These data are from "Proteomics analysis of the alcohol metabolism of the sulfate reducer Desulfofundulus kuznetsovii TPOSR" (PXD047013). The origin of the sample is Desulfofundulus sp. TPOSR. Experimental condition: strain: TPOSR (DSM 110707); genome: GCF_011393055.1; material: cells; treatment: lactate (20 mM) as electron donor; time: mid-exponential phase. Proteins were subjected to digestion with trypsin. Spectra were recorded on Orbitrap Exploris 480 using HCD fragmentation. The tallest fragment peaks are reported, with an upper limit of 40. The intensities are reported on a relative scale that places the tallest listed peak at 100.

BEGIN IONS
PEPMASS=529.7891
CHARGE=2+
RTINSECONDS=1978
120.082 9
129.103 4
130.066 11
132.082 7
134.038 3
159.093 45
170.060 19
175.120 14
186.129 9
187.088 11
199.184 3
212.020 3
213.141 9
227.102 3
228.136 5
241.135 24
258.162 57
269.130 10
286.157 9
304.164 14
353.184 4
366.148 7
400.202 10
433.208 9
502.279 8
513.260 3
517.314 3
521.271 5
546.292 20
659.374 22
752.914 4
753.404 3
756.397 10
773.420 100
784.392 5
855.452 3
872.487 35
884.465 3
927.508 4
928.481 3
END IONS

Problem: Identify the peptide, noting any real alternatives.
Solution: WVNLLEER
Est. probability: 99%

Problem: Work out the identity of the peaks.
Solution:
y1: 175.120
y2: 304.164
y3: 433.208
y4: 546.292
y5: 659.374
y6: 773.420
y7: 872.487
b2: 286.157
b3: 400.202
b7: 884.465
y6-NH3: 756.397
y7-NH3: 855.452
a2: 258.162
precursor-NH3^2: 521.271
int. NL: 228.136
imm W: 159.093

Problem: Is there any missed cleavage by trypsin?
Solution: None were missed.

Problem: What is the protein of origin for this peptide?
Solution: S-layer homology domain-containing protein (SAMN02745219_01513, A0A1M6FQG8, Desulfofundulus thermosubterraneus), residues 311 to 318.

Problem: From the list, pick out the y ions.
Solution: y1, y2, y3, y4, y5, y6 and y7.

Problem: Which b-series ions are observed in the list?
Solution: b2, b3 and b7.